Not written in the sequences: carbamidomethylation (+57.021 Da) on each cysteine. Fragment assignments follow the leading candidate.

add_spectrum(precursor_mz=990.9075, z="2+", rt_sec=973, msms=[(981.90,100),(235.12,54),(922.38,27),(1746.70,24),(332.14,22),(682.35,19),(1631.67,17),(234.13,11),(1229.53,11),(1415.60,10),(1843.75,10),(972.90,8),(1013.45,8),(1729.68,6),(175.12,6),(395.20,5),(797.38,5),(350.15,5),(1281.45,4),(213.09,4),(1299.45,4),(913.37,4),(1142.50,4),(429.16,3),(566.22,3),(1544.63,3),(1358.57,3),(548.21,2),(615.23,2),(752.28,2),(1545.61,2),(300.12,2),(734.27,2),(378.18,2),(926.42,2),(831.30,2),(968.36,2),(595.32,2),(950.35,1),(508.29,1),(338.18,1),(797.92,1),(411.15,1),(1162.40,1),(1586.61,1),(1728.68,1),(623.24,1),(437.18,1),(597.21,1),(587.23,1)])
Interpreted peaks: 175.12 is y1+, 338.18 is y2+, 395.20 is y3+, 508.29 is y4+, 595.32 is y5+, 682.35 is y6+, 797.38 is y7+, 926.42 is y8+, 1013.45 is y9+, 1142.50 is y10+, 1229.53 is y11+, 1358.57 is y12+, 1415.60 is y13+, 1544.63 is y14+, 1631.67 is y15+, 1746.70 is y16+, 1843.75 is y17+, 922.38 is y17++, 235.12 is b2+, 350.15 is b3+, 437.18 is b4+, 566.22 is b5+, 623.24 is b6+, 752.28 is b7+, 968.36 is b9+, 1586.61 is b15+, 378.18 is y3-NH3+, 1728.68 is y16-H2O+, 1729.68 is y16-NH3+, 913.37 is y17-H2O++, 332.14 is b3-H2O+, 548.21 is b5-H2O+, 734.27 is b7-H2O+, 950.35 is b9-H2O+, 1281.45 is b12-H2O+, 981.90 is prec-H2O++, 213.09 is internal PD, 300.12 is internal PDS, 429.16 is internal PDSE, 615.23 is internal PDSEGE, 1545.61 is y14+ M+1
Interpretation: HPDSEGESESEDSSIGYR
Match confidence: 99%
Mods: none; Mass error: +1.2 ppm; Bonds covered: 17 of 17; Measured neutral mass: 1979.800 Da; Residues whose order the peaks leave open: none

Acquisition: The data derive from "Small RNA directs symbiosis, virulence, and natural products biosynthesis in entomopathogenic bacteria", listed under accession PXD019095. The sample is from Photorhabdus laumondii. Cleaved with trypsin. The experiment used Q Exactive as its mass spectrometer.